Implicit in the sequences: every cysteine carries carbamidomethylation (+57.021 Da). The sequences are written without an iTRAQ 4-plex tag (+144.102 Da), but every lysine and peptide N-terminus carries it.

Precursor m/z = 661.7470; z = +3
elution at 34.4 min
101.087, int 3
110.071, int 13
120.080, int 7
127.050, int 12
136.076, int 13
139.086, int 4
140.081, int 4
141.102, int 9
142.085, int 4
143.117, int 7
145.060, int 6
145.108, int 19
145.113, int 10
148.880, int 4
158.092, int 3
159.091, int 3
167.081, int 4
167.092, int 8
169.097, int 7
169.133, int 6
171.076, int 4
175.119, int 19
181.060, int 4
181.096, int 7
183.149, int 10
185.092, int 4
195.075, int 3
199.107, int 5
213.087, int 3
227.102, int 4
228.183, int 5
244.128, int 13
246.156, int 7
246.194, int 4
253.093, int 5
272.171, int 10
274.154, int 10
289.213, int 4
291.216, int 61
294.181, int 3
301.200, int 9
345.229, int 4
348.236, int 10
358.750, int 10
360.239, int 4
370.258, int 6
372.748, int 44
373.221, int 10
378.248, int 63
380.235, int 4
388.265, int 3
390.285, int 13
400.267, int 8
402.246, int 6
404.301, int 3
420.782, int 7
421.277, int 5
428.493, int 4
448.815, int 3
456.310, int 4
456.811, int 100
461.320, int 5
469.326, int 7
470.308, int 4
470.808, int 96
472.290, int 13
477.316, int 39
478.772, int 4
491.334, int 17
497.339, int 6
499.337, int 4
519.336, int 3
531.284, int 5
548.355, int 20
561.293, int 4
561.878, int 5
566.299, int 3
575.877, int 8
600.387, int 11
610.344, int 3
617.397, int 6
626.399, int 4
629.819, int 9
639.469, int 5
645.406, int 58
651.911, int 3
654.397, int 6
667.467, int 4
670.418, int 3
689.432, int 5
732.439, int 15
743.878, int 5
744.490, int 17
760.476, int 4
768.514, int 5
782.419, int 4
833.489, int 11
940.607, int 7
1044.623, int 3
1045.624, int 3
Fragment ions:
y1 291.216
y2 378.248
y3 477.316
y4 548.355
y5 645.406
y6 732.439
y7 833.489
b1 274.154
b2 373.221
b3 472.290
b4 744.490
b4++ 372.748
b5++ 421.277
b6 940.607
b6++ 470.808
b7++ 519.336
b8++ 575.877
b9++ 626.399
y2-H2O 360.239
b9-H2O++ 617.397
a1 246.156
a2 345.229
internal-PA-CO 141.102
internal-SP-H2O 167.081
internal-PA 169.097
internal-SP 185.092
internal-PVP 294.181
internal-KP 370.258
internal-VKP 469.326
Top hit: EVVKPVPITSPAVSK, probability 99%
Modified residues: only the fixed ones | Elemental formula: C83[13C]9H159N20[15N]3O24 | Mass error: +2.5 ppm | Share of listed intensity explained: 50% | Bond coverage: 14 of 14 | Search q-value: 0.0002 | Residues whose order the peaks leave open: none

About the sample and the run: Sample from Homo sapiens. The sample: material: brain vessel tissue; groups in itraq mix: control and three intracranial aneurysm subgroups (pooled). The peptides come from proteins digested with trypsin. The fragmentation method was HCD, and the measurements were made on LTQ Orbitrap.